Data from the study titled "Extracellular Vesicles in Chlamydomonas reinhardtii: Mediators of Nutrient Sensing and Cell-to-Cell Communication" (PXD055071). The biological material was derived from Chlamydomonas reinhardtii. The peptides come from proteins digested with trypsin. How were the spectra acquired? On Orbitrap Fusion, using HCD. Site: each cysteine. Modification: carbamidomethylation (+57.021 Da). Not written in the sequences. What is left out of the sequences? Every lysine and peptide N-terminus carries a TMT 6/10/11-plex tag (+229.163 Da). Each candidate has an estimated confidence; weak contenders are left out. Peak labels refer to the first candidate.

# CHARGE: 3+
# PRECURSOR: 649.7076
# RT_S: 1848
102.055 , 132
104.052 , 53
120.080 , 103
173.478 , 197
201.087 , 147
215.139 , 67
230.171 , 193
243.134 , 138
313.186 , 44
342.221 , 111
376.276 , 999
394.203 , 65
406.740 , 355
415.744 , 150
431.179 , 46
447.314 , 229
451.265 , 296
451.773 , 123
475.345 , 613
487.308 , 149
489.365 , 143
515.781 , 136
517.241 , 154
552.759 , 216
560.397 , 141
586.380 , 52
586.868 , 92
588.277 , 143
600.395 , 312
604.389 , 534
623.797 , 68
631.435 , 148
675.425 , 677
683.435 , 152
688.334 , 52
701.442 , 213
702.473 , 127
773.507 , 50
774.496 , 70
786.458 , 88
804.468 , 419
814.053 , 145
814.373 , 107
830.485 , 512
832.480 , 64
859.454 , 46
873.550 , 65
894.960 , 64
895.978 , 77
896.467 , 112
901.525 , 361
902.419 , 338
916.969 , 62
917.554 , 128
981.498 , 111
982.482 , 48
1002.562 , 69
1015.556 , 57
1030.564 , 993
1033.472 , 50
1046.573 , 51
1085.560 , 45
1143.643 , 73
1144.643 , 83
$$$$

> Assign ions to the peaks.
102.055 -> Imm-E; 201.087 -> int. EA; 215.139 -> int. LT; 230.171 -> whole tag; 243.134 -> int. EL; 376.276 -> y1; 431.179 -> int. TEAE; 475.345 -> y2; 487.308 -> b3; 586.380 -> y3-H2O; 600.395 -> b4; 604.389 -> y3; 675.425 -> y4; 683.435 -> b5-H2O; 701.442 -> b5; 786.458 -> y5-H2O; 804.468 -> y5; 830.485 -> b6; 901.525 -> b7; 917.554 -> y6; 1002.562 -> a8; 1030.564 -> b8; 1143.643 -> b9; 1144.643 -> b9 isotope

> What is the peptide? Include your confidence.
GSILTEAELEAEVK (99%)

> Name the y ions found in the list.
y1, y2, y3, y4, y5 and y6.